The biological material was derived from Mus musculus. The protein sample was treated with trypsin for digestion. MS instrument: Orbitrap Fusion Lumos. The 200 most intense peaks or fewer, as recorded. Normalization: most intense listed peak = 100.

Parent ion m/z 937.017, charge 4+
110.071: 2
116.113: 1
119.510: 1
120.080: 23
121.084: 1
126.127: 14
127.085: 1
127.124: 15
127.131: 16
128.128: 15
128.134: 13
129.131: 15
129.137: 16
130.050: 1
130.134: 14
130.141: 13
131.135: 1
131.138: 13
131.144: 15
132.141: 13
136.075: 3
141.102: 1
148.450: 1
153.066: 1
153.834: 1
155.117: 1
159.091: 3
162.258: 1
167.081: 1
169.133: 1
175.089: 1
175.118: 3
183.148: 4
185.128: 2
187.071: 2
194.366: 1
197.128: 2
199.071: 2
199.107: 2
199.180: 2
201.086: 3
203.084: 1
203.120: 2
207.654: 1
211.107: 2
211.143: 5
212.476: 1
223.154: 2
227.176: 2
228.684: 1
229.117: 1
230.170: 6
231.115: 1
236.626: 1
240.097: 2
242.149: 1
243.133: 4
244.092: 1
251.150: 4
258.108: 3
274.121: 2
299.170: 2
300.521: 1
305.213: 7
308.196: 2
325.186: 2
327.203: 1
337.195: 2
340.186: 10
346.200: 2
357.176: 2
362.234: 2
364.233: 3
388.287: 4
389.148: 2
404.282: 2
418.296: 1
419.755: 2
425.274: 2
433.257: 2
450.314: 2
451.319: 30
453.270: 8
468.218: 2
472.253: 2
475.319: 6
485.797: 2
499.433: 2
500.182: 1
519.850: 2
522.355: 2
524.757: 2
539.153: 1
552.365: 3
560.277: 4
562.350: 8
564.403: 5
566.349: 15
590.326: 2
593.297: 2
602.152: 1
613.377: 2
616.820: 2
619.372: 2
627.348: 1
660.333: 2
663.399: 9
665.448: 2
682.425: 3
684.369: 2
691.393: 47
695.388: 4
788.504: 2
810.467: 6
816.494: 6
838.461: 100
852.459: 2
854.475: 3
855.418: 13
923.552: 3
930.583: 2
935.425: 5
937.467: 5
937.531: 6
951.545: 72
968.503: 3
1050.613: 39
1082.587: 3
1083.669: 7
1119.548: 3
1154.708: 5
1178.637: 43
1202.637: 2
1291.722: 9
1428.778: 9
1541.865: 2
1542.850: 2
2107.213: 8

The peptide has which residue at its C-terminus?
Residue: lysine (K).

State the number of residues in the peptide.
28 residues in total.

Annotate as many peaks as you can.
y1 +K[+304.2071] = 451.319 | y2 +D = 566.349 | y3 +E = 695.388 | y4 +C[+57.0215] = 855.418 | y5 +L = 968.503 | y7 +PL = 1178.637 | y8 +L = 1291.722 | y9 +H = 1428.778 | y10 +L = 1541.865 | y15 = 2107.213 | b1 +[+304.2071]-G = 362.234 | b2 +I = 475.319 | b3 +S = 562.350 | b4 +E = 691.393 | b5 +F = 838.461 | b6 +I = 951.545 | b7 +V = 1050.613 | a4 = 663.399 | a5 = 810.467 | a6 = 923.552 | int MA-CO = 175.089 | int PL-CO = 183.148 | int AD = 187.071 | int II-CO = 199.180 | int AE = 201.086 | int MA = 203.084 | int VM-CO = 203.120 | int PL = 211.143 | int LH-CO = 223.154 | int II = 227.176 | int VM = 231.115 | int LE = 243.133 | int LH = 251.150 | int AAD = 258.108 | int LC[+57.0215] = 274.121 | int EPL = 340.186 | int ILH = 364.233 | int MAAD = 389.148 | int PLEI = 453.270 | immonium H = 110.071 | immonium F = 120.080 | whole tag = 305.213 | tag reporter = 126.127 | tag reporter = 127.124 | tag reporter = 127.131 | tag reporter = 128.128 | tag reporter = 128.134 | tag reporter = 129.131 | tag reporter = 129.137 | tag reporter = 130.134 | tag reporter = 130.141 | tag reporter = 131.135 | tag reporter = 131.138 | tag reporter = 131.144 | tag reporter = 132.141 | immonium F isotope = 121.084

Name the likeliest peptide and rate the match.
[+304.2071]-GISEFIVMAADAEPLEIILHLPLLC[+57.0215]EDK[+304.2071]
Confidence: very strong, 99%
Also possible: none found

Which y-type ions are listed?
y1, y2, y3, y4, y5, y7, y8, y9, y10 and y15.

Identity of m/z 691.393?
m/z 691.393 is due to b4, that is, the first 4 residues (GISE), charge 1+.